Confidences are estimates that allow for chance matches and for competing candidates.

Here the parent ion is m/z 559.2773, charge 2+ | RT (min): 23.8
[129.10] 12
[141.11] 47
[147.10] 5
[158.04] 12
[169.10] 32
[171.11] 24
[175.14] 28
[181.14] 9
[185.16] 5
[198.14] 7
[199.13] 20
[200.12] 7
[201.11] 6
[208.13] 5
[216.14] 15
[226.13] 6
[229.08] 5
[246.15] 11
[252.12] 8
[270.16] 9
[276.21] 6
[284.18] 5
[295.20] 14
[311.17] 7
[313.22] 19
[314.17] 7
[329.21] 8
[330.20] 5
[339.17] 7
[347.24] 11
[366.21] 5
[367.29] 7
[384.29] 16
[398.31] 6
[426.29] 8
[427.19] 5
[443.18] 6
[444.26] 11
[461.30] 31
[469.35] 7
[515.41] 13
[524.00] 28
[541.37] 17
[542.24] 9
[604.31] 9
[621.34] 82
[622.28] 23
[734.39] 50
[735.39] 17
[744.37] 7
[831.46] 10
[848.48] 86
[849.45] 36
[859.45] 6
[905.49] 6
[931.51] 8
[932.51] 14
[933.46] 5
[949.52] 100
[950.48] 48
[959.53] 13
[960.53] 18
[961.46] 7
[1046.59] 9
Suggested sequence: APTNLC(cam)NTAR
Confidence: very strong
Other possibilities: n/a
Mods: carbamidomethylation on C6 | Molecular formula: C44H76N16O16S | Theoretical neutral mass: 1116.5346 Da | Precursor error: +4.9 ppm | Bonds covered: 9 of 9 | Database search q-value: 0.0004 | Protein match: Uncharacterized protein (Tb10.70.1620, Q38B62) | Species: Trypanosoma brucei
Fragment ions:
a2 141.11
b2 169.10
y1 175.14
y2 246.15
b3-H2O 252.12
b3 270.16
y5^2+ 311.17
y3-H2O 329.21
y3 347.24
b4-H2O 366.21
b4-NH3 367.29
b4 384.29
y4-NH3 444.26
y4 461.30
a5 469.35
y9^2+ 524.00
y5-NH3 604.31
y5 621.34
y5 isotope 622.28
y6 734.39
y6 isotope 735.39
y7-NH3 831.46
y7 848.48
y7 isotope 849.45
y8-H2O 931.51
y8-NH3 932.51
y8-NH3 isotope 933.46
y8 949.52
y8 isotope 950.48
y9 1046.59

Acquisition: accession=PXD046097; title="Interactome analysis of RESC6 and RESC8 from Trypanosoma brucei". The sample originates from Trypanosoma brucei. Recorded for this sample: strain: procyclic form 29-13; material: mitochondrial extract; extract: streptavidin pulldown of biotinylated proteins; genotype: RESC8-TurboID, RESC14 RNAi. The protease used was trypsin. Instrument: Orbitrap Fusion Lumos (fragmentation by HCD). Fragment m/z values are accurate only to about 0.5.